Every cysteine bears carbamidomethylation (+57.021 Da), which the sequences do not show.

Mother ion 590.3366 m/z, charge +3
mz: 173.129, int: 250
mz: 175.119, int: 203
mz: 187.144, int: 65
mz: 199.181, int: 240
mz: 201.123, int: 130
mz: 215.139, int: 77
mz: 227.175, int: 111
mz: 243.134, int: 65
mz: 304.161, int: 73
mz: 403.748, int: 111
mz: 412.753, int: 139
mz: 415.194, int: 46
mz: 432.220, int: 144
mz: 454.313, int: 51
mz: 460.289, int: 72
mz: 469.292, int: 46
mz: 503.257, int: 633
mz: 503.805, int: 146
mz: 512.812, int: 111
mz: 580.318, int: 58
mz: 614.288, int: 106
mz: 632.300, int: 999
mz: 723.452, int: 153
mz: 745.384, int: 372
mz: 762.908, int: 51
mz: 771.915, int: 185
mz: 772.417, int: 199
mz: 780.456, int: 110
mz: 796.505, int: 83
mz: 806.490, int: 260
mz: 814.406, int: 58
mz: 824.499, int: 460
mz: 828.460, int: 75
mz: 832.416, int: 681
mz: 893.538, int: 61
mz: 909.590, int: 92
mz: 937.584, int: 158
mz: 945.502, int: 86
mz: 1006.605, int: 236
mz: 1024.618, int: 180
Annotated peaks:
  175.119 y1
  304.161 y2
  432.220 y3
  503.257 y4
  632.300 y5
  745.384 y6
  832.416 y7
  945.502 y8
  771.915 y14^2
  828.460 y15^2
  227.175 b2
  454.313 b4
  723.452 b7
  824.499 b8
  412.753 b8^2
  937.584 b9
  469.292 b9^2
  1024.618 b10
  512.812 b10^2
  415.194 y3-NH3
  614.288 y5-H2O
  814.406 y7-H2O
  762.908 y14-H2O^2
  806.490 b8-H2O
  403.748 b8-H2O^2
  460.289 b9-H2O^2
  1006.605 b10-H2O
  503.805 b10-H2O^2
  199.181 a2
  796.505 a8
  909.590 a9
  173.129 int(LS-CO)
  187.144 int(TL-CO)
  201.123 int(LS)
  215.139 int(TL)
  243.134 int(LE)
  772.417 y14^2 isotope
Putative peptide: LLARPTATLSLEAQER
How sure: almost certain
Not ruled out: n/a
Modifications: none
Chemical formula: C76H133N23O25
Calculated monoisotopic mass: 1767.9843 Da
Precursor mass error: +2.1 ppm
Intensity explained: 97%
Bonds covered: 12 of 15
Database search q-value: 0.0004
Protein: RNA polymerase-binding transcription factor DksA (dksA, A0AAW9CXC8)
Protein positions: 108-123
Taxon: Burkholderia thailandensis
Measured neutral mass: 1767.988 Da
Stretches of unproven order: A3-R4, P5-A7

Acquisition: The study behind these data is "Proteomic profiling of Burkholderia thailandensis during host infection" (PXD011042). Species listed for the study: Homo sapiens and Burkholderia thailandensis. Protease used: trypsin. Spectra were acquired on Q Exactive.